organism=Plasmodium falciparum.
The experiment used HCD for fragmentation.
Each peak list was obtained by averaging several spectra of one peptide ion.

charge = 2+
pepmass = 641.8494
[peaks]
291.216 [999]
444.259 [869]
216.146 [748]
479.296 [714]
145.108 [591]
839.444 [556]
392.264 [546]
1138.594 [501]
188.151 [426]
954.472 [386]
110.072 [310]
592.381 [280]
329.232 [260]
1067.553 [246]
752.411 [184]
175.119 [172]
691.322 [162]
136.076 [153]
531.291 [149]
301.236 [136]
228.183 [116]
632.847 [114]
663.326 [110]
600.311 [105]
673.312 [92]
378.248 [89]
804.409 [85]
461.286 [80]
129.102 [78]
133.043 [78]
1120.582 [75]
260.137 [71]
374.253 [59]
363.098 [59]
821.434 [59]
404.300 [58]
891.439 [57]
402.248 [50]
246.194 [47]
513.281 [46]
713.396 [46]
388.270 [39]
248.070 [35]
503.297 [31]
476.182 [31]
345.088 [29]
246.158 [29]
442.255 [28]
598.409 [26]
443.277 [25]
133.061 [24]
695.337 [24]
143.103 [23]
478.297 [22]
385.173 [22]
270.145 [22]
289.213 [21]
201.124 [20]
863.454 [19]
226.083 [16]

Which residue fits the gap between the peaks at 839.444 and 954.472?
The two peaks differ by 115.028; this matches aspartate (D), residue mass 115.027.

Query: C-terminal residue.
The residue is lysine (K).

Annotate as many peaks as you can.
291.216 is y1 +K(itraq4), 392.264 is y2 +T, 479.296 is y3 +S, 592.381 is y4 +L, 752.411 is y5 +C(cam), 839.444 is y6 +S, 954.472 is y7 +D, 1067.553 is y8 +I, 216.146 is b1 +(itraq4)-A, 329.232 is b2 +I, 444.259 is b3 +D, 531.291 is b4 +S, 691.322 is b5 +C(cam), 804.409 is b6 +L, 891.439 is b7 +S, 374.253 is y2-H2O, 461.286 is y3-H2O, 821.434 is y6-H2O, 513.281 is b4-H2O, 673.312 is b5-H2O, 188.151 is a1, 301.236 is a2, 503.297 is a4, 663.326 is a5, 863.454 is a7, 632.847 is parent-H2O²⁺, 201.124 is LS internal, 248.070 is SC(cam) internal, 345.088 is DSC(cam)-H2O internal, 363.098 is DSC(cam) internal, 476.182 is IDSC(cam) internal, 133.043 is imm. C(cam), 145.108 is whole tag

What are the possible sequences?
(itraq4)-AIDSC(cam)LSTK(itraq4)
P(correct): 99%
Close rivals: none

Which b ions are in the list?
b1, b2, b3, b4, b5, b6 and b7.